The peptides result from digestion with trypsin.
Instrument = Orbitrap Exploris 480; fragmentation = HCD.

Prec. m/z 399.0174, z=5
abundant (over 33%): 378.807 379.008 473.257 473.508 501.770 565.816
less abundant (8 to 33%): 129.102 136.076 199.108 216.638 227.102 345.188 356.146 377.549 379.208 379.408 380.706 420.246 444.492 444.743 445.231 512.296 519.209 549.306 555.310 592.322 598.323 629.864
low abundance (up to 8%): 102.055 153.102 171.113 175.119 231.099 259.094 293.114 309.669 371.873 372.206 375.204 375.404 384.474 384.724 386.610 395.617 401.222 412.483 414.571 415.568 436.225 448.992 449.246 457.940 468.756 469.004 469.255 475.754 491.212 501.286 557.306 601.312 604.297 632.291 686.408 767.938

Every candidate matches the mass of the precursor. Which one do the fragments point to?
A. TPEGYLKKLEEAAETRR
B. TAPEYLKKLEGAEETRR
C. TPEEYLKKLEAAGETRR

C fits best.

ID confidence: 99%
Interpreted peaks:
  102.055 Imm-E
  136.076 Imm-Y
  171.113 a2
  175.119 y1
  199.108 b2
  216.638 y3^2
  309.669 y5^2
  345.188 y6^2
  356.146 int(PEE)
  377.549 y10^3
  378.807 y16^5
  379.008 y16^5 M+1
  379.208 y16^5 M+2
  379.408 y16^5 M+3
  380.706 y7^2
  420.246 y11^3
  436.225 y8-H2O^2
  445.231 y8^2
  457.940 y12^3
  501.770 y9^2
  512.296 y13^3
  519.209 int(PEEY)
  555.310 y14^3
  557.306 y10-NH3^2
  565.816 y10^2
  598.323 y15^3
  629.864 y11^2
  632.291 int(PEEYL)
  686.408 y12^2
  767.938 y13^2